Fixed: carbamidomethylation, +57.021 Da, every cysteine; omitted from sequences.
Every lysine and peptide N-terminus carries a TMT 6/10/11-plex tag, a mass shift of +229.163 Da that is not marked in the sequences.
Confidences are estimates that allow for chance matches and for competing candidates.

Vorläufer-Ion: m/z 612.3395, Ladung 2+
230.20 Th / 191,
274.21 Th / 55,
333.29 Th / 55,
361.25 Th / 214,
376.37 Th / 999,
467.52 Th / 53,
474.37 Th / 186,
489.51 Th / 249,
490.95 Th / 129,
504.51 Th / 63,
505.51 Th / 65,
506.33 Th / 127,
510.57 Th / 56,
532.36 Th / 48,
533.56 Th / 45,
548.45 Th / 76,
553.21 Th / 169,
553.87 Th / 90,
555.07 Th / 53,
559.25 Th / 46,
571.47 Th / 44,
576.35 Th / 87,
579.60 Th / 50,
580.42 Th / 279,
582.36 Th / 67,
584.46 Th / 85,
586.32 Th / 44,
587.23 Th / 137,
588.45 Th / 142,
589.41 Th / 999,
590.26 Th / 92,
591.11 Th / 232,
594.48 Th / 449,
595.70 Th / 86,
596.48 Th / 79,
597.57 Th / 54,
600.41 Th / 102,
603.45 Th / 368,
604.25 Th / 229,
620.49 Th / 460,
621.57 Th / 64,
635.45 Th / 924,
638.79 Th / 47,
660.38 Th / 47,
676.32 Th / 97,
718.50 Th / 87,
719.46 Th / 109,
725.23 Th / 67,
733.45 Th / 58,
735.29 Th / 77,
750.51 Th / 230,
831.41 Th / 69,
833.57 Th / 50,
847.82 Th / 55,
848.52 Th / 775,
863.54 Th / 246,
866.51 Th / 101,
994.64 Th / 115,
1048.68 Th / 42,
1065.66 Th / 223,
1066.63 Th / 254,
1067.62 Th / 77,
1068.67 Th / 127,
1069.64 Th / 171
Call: MIDSGDK - firm, 99%
Mods: only the fixed ones
Chemical formula: C46[13C]8H92N10[15N]2O17S
Calculated monoisotopic mass: 1222.6633 Da
Explained intensity: 48%
Bond coverage: 5 of 6
Source protein: DNA/RNA-binding protein KIN17 (KIN, O60870)
Residues: 318-324
Taxon: Homo sapiens
Measured neutral mass: 1222.664 Da
Stretches of unproven order: G5-D6
Fragment ions:
230.20 Th / 191 ?,
274.21 Th / 55 ?,
333.29 Th / 55 a1,
361.25 Th / 214 b1,
376.37 Th / 999 y1,
467.52 Th / 53 ?,
474.37 Th / 186 b2,
489.51 Th / 249 ?,
490.95 Th / 129 ?,
504.51 Th / 63 ?,
505.51 Th / 65 ?,
506.33 Th / 127 ?,
510.57 Th / 56 ?,
532.36 Th / 48 ?,
533.56 Th / 45 ?,
548.45 Th / 76 y3,
553.21 Th / 169 ?,
553.87 Th / 90 ?,
555.07 Th / 53 ?,
559.25 Th / 46 ?,
571.47 Th / 44 b3-H2O,
576.35 Th / 87 ?,
579.60 Th / 50 ?,
580.42 Th / 279 ?,
582.36 Th / 67 ?,
584.46 Th / 85 ?,
586.32 Th / 44 ?,
587.23 Th / 137 ?,
588.45 Th / 142 ?,
589.41 Th / 999 b3,
590.26 Th / 92 b3 isotope,
591.11 Th / 232 ?,
594.48 Th / 449 ?,
595.70 Th / 86 ?,
596.48 Th / 79 ?,
597.57 Th / 54 ?,
600.41 Th / 102 ?,
603.45 Th / 368 parent-H2O^2,
604.25 Th / 229 ?,
620.49 Th / 460 ?,
621.57 Th / 64 ?,
635.45 Th / 924 y4,
638.79 Th / 47 ?,
660.38 Th / 47 ?,
676.32 Th / 97 b4,
718.50 Th / 87 ?,
719.46 Th / 109 ?,
725.23 Th / 67 ?,
733.45 Th / 58 ?,
735.29 Th / 77 ?,
750.51 Th / 230 y5,
831.41 Th / 69 b6-NH3,
833.57 Th / 50 ?,
847.82 Th / 55 ?,
848.52 Th / 775 b6,
863.54 Th / 246 y6,
866.51 Th / 101 ?,
994.64 Th / 115 ?,
1048.68 Th / 42 ?,
1065.66 Th / 223 ?,
1066.63 Th / 254 ?,
1067.62 Th / 77 ?,
1068.67 Th / 127 ?,
1069.64 Th / 171 ?

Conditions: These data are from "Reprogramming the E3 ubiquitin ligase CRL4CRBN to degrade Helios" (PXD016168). Derived from Homo sapiens. The sample: run type: fraction series; strain: Jurkat; material: cells; health: T-cell acute lymphoblastic leukemia cell line; time: 4 hours; tmt channels: vehicle (DMSO) x3, ALV1 1 µM, ALV2 1 µM; fraction: 21. The digesting enzyme was trypsin. MS instrument: Orbitrap Fusion Lumos | fragmentation: CID. The fragment scans are low resolution (about ±0.5 m/z).